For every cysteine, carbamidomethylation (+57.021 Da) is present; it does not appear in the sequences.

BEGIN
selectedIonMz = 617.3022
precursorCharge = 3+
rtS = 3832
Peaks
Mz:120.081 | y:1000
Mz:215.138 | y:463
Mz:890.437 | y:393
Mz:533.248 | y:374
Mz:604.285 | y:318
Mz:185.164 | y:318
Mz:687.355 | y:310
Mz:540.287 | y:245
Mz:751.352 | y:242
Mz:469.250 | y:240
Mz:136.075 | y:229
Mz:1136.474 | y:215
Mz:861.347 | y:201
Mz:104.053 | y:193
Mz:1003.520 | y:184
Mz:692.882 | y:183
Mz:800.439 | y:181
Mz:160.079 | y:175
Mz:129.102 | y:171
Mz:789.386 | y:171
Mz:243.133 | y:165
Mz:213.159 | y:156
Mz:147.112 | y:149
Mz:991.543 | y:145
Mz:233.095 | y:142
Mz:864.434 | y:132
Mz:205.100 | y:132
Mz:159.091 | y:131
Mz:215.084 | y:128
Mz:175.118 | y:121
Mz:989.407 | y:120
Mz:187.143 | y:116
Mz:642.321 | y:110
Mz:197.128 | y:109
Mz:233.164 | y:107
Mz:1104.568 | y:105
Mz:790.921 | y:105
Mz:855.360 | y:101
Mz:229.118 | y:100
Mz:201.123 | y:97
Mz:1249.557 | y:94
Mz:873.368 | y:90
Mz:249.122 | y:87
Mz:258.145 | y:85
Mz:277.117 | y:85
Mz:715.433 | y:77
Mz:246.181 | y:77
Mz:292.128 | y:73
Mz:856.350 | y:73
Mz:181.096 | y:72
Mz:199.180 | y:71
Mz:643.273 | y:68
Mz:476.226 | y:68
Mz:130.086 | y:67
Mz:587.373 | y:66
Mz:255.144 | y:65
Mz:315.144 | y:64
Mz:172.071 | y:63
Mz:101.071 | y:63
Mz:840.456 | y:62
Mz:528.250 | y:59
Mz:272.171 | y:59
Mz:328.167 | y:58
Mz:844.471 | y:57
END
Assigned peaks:
m/z 175.118: y1
m/z 272.171: y2
m/z 476.226: y4
m/z 533.248: y5
m/z 604.285: y6
m/z 751.352: y7
m/z 864.434: y8
m/z 229.118: b2
m/z 873.368: b7
m/z 255.144: y2-NH3
m/z 469.250: y5-CH4SO
m/z 540.287: y6-CH4SO
m/z 687.355: y7-CH4SO
m/z 800.439: y8-CH4SO
m/z 855.360: b7-H2O
m/z 856.350: b7-NH3
m/z 201.123: a2
m/z 101.071: imm Q
m/z 104.053: imm M
m/z 120.081: imm F
m/z 159.091: imm W
Hits: {"VEWQDNTILFAGGM[Oxidation]PR": "fair, 75%", "another sequence or form": "speculative, 25%"}
Neutral mass: 1848.885 Da

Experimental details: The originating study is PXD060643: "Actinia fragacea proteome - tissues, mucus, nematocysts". Biological source: Actinia fragacea. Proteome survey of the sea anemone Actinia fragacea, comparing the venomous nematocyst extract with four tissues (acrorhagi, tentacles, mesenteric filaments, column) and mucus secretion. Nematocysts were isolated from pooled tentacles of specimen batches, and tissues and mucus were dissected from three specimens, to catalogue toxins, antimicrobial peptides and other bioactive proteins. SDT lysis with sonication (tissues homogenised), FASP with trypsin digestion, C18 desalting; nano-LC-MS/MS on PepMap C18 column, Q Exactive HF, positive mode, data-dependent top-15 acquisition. Digest: trypsin. The mass spectrometer was Q Exactive HF.